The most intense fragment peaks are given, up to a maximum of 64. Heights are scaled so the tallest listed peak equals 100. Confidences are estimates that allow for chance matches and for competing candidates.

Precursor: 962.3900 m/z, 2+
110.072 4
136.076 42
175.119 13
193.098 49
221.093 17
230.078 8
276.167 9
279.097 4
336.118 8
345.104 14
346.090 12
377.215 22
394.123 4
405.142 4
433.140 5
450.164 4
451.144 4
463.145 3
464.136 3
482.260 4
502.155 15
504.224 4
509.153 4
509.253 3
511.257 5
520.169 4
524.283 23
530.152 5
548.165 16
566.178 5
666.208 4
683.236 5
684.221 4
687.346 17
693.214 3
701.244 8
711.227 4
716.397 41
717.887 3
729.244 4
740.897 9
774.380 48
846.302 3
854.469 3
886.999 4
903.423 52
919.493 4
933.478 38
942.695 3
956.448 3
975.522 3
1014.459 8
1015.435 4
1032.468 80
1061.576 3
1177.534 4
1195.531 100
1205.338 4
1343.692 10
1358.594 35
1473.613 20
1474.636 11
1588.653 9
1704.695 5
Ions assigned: 175.119 [y1 +R] | 276.167 [y2 +T] | 377.215 [y3 +T] | 524.283 [y4 +F] | 687.346 [y5 +Y] | 774.380 [y6 +S] | 903.423 [y7 +E] | 1032.468 [y8 +E] | 1195.531 [y9 +Y] | 1358.594 [y10 +Y] | 1473.613 [y11 +D] | 1588.653 [y12 +D] | 221.093 [b2 +GY] | 336.118 [b3 +N(deam)] | 451.144 [b4 +D] | 566.178 [b5 +D] | 729.244 [b6 +Y] | 1014.459 [y8-H2O] | 1015.435 [y8-NH3] | 1177.534 [y9-H2O] | 433.140 [b4-H2O] | 548.165 [b5-H2O] | 711.227 [b6-H2O] | 193.098 [a2] | 701.244 [a6] | 279.097 [int(YN(deam))] | 346.090 [int(N(deam)DD)] | 394.123 [int(YN(deam)D)] | 509.153 [int(YN(deam)DD)] | 136.076 [imm. Y]
Likeliest peptide: GYN(deam)DDYYEESYFTTR - almost certain
Molecular formula: C86H110N18O33 | Theoretical neutral mass: 1922.7483 Da | Mass error: +8.9 ppm | Bonds covered: 13 of 14 | Protein: Emerin (EMD, P50402) | Neutral mass: 1922.765 Da | Order not shown by the fragments: G1-Y2

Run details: The sample originates from Homo sapiens. Cleaved with trypsin. Fragmentation = HCD.